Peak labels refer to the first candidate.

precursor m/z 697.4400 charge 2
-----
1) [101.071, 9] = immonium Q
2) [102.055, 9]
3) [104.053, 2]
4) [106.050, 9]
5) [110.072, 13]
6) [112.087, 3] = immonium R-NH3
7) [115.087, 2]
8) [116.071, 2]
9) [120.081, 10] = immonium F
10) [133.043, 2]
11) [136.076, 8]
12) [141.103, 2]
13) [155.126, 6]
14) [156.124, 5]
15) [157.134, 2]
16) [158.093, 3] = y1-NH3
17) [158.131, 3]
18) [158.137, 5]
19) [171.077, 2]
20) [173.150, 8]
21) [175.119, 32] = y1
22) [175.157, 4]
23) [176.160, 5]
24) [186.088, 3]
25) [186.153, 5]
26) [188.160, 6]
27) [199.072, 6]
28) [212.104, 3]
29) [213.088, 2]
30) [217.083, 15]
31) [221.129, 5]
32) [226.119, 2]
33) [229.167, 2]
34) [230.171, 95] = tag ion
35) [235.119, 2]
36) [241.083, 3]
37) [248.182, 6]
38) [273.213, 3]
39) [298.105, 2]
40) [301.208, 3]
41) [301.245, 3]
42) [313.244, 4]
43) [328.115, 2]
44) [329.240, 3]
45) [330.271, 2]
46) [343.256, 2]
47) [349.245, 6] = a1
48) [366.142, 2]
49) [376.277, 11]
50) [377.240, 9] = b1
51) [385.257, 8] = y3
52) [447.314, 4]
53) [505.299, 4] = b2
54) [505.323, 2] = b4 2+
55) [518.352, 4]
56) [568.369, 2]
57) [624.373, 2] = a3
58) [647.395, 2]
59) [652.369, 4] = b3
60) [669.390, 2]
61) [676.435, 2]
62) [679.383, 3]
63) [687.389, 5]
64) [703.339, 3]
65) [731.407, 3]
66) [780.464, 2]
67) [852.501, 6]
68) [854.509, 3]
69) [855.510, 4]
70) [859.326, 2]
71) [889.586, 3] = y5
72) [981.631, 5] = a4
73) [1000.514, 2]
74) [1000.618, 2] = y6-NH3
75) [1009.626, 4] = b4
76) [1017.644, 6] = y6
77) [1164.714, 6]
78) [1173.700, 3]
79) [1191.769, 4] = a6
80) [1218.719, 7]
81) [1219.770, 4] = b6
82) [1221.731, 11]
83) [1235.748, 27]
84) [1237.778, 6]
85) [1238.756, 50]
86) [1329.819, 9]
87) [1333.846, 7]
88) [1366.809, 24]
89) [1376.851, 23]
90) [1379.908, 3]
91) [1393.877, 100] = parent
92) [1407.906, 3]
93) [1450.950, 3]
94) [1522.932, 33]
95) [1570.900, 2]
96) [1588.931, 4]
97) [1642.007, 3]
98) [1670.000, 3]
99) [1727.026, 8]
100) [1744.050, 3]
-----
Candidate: [+229.1629]-FQFK[+229.1629]PIR - 90%
Modified residues: a TMT 6/10/11-plex tag on the N-terminus and a TMT 6/10/11-plex tag on K4; Formula: C62[13C]8H110N14[15N]2O13; Calculated mass: 1392.8647 Da; Precursor mass error: +0.5 ppm; Explained intensity: 40%; Bond coverage: 5 of 6; Species: Homo sapiens; Neutral mass: 1392.865 Da; Order not fixed by the main ion series: P5-I6

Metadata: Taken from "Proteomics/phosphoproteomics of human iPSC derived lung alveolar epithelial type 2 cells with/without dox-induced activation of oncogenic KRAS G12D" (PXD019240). Organism of origin: Homo sapiens. Recorded for this sample: strain: iPSC line with NKX2-1 GFP and SFTPC tdTomato reporters; material: iPSC-derived alveolar epithelial type 2 cells; genotype: doxycycline-inducible KRAS G12D in AAVS1; extract: whole proteome; tmt mix: doxycycline vs vehicle. Digestion: trypsin. Analysis was carried out on Q Exactive HF-X. The software merged each recognised isotope cluster into one peak at charge 1.